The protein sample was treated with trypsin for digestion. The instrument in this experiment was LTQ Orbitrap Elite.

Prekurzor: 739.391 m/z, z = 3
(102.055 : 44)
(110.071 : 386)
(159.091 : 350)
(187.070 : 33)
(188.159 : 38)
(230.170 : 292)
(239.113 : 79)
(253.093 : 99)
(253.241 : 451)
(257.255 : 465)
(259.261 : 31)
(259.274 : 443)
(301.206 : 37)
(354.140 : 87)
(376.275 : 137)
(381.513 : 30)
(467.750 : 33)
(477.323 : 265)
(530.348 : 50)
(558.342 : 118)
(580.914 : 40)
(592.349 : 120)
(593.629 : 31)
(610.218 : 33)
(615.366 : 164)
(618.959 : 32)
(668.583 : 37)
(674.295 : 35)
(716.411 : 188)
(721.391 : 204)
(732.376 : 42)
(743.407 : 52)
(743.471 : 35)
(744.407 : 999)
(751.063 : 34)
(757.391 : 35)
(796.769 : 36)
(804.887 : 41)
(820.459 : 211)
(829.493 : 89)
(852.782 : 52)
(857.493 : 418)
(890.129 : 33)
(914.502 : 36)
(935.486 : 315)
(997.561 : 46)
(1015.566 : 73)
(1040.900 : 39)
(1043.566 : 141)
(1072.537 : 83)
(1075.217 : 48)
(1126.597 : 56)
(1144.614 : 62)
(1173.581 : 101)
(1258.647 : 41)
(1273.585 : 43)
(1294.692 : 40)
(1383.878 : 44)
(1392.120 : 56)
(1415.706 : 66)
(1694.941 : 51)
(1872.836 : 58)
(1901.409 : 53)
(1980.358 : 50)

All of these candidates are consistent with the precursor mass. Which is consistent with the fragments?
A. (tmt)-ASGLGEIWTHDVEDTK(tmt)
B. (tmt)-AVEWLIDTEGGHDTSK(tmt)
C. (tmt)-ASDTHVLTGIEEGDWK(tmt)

Answer: A
Ion types: b and y; matched: 15 for A, 2 for B and 2 for C.

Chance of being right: 99%
Fragment ions:
mz,ion
744.407,b6
857.493,b7
110.071,immonium H
159.091,immonium W
935.486,y6
230.170,intact tag
477.323,y2
820.459,y5
721.391,y4
716.411,a6
615.366,b5
1043.566,b8
376.275,y1
592.349,y3
558.342,b4
1173.581,y8
253.093,int HD
829.493,a7
354.140,int THD
1072.537,y7
239.113,int TH
1144.614,b9
1126.597,b9-H2O
530.348,a4
102.055,immonium E
301.206,b1
187.070,int GE